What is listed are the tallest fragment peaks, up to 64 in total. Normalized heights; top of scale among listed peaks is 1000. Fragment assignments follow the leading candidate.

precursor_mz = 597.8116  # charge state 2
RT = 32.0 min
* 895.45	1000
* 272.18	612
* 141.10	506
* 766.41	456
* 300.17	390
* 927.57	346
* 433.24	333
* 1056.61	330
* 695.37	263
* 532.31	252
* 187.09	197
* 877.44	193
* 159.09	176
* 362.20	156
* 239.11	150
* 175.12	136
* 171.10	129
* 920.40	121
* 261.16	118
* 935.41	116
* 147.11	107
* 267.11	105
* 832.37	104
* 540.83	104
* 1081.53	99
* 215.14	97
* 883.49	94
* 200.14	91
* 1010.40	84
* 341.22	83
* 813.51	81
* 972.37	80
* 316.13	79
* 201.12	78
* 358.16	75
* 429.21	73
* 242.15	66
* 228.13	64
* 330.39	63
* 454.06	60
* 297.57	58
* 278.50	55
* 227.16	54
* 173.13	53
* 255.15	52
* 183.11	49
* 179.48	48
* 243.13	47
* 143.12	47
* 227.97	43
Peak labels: 147.11 [y1 +K], 261.16 [y2 +N], 362.20 [y3 +T], 433.24 [y4 +A], 532.31 [y5 +V], 695.37 [y6 +Y], 766.41 [y7 +A], 895.45 [y8 +E], 1081.53 [y9 +W], 300.17 [b2 +LW], 429.21 [b3 +E], 877.44 [y8-H2O], 272.18 [a2], 316.13 [int. WE], 159.09 [immonium W]
Likeliest peptide: LWEAYVATNK
Chance of being right: 0.99
Modifications: none | Elemental formula: C56H83N13O16 | Precursor mass error: +0.5 ppm | Bonds covered: 9 of 9 | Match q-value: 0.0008 | Peptide ends: one end was not made by the enzyme | Residues whose order the peaks leave open: none

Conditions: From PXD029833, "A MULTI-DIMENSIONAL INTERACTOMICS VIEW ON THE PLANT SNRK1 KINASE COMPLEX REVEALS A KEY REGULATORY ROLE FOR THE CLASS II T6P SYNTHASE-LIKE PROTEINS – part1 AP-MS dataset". Sample from Arabidopsis thaliana. Digested with trypsin.